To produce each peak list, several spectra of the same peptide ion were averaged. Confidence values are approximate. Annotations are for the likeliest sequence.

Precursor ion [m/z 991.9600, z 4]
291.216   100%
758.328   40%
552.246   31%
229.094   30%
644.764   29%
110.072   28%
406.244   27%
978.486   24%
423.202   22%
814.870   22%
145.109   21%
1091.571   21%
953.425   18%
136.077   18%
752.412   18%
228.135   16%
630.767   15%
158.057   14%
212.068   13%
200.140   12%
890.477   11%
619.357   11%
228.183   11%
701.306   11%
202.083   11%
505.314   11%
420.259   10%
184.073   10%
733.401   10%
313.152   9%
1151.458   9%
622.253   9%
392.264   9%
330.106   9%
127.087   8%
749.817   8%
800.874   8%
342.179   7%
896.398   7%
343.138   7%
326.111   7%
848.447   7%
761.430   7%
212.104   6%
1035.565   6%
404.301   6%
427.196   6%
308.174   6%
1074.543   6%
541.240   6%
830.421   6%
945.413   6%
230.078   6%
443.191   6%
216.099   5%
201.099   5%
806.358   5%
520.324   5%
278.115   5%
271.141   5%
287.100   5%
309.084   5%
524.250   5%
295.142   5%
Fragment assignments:
291.216	y1 +K[+144.1021]
406.244	y2 +D
505.314	y3 +V
619.357	y4 +N
733.401	y5 +N
978.486	y7 +MN
1091.571	y8 +I
308.174	b1 +[+144.1021]-Y
423.202	b2 +D
552.246	b3 +E
1151.458	b8
644.764	b9++ +H
701.306	b10++ +I
758.328	b11++ +N
814.870	b12++ +I
896.398	b13++ +Y
953.425	b14++ +N
830.421	y6-NH3
1074.543	y8-NH3
749.817	b11-NH3++
806.358	b12-NH3++
524.250	a3
184.073	internal-NS-H2O
200.140	internal-IN-CO
201.099	internal-NN-CO
202.083	internal-NS
212.104	internal-NP
216.099	internal-TN
228.135	internal-IN
229.094	internal-NN
278.115	internal-YN
295.142	internal-NPT-H2O
313.152	internal-NPT
342.179	internal-NNI
343.138	internal-NNN
427.196	internal-NPTN
443.191	internal-NNVD
541.240	internal-PTNNN
110.072	imm. H
136.077	imm. Y
145.109	intact tag
Best hit: [+144.1021]-YDEPC[+57.0215]NNNHINIYNPTNNNSNNIIMNNNVDK[+144.1021]
Assignment confidence: 0.99
Chemical formula: C159[13C]6H254N50[15N]2O58S2
Matched intensity: 76%
Backbone bonds with an ion: 17 of 30

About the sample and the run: Origin (species): Plasmodium falciparum. The method of fragmentation was HCD.